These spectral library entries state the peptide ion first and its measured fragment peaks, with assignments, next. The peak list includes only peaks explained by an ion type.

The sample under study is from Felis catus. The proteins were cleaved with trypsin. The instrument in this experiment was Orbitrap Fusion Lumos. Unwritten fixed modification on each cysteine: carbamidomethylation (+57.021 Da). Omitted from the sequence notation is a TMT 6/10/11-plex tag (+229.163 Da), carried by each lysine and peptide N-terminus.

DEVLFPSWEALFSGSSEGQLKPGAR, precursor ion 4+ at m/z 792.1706
picco 120.080: 20 = F immonium; picco 159.091: 31 = W immonium; picco 175.118: 5 = y1; picco 185.091: 5 = int. PS
picco 201.086: 4 = int. EA; picco 230.169: 11 = whole tag; picco 316.128: 6 = int. WE; picco 345.196: 3 = b1
picco 353.160: 8 = int. PSW-H2O; picco 371.170: 5 = int. PSW; picco 383.203: 6 = y4-NH3; picco 400.229: 27 = y4
picco 474.239: 14 = b2; picco 500.213: 18 = int. PSWE; picco 528.328: 13 = y8^2; picco 545.311: 6 = a3
picco 571.249: 8 = int. PSWEA; picco 573.307: 29 = b3; picco 592.849: 4 = y9^2; picco 636.365: 7 = y10^2
picco 658.396: 6 = a4; picco 679.881: 11 = y11^2; picco 686.390: 66 = b4; picco 708.392: 38 = y12^2
picco 742.902: 3 = y13-H2O^2; picco 751.908: 58 = y13^2; picco 757.484: 4 = y5; picco 805.463: 9 = a5
picco 816.438: 6 = y14-H2O^2; picco 825.441: 73 = y14^2; picco 833.458: 100 = b5; picco 881.983: 26 = y15^2
picco 917.502: 27 = y16^2; picco 973.018: 4 = y17-H2O^2; picco 982.024: 10 = y17^2; picco 999.531: 15 = b7-H2O
picco 1017.542: 22 = b7; picco 1055.644: 4 = y8; picco 1118.579: 4 = y19^2; picco 1203.612: 5 = b8
picco 1415.777: 3 = y12; picco 1502.806: 5 = y13
Probability correct: 99%

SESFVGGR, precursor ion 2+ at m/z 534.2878
picco 120.080: 86 = F immonium; picco 158.091: 18 = y1-NH3; picco 175.118: 30 = y1; picco 215.113: 14 = y2-NH3
picco 230.169: 100 = whole tag; picco 272.133: 15 = y3-NH3; picco 317.201: 13 = b1; picco 446.242: 11 = b2
picco 525.279: 23 = prec-H2O^2; picco 622.329: 18 = y6; picco 652.347: 12 = a4; picco 680.339: 64 = b4
picco 751.370: 12 = y7; picco 779.408: 35 = b5; picco 836.431: 25 = b6; picco 893.451: 12 = b7
Probability correct: 99%

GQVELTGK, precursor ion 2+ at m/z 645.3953
picco 230.169: 100 = whole tag; picco 287.191: 31 = b1; picco 376.274: 54 = y1; picco 415.247: 36 = b2
picco 433.296: 22 = y2; picco 486.321: 20 = a3; picco 534.343: 37 = y3; picco 636.386: 17 = prec-H2O^2
picco 643.358: 43 = b4; picco 647.431: 18 = y4; picco 756.443: 29 = b5; picco 776.468: 31 = y5
picco 857.483: 19 = b6; picco 875.536: 17 = y6
Probability correct: 99%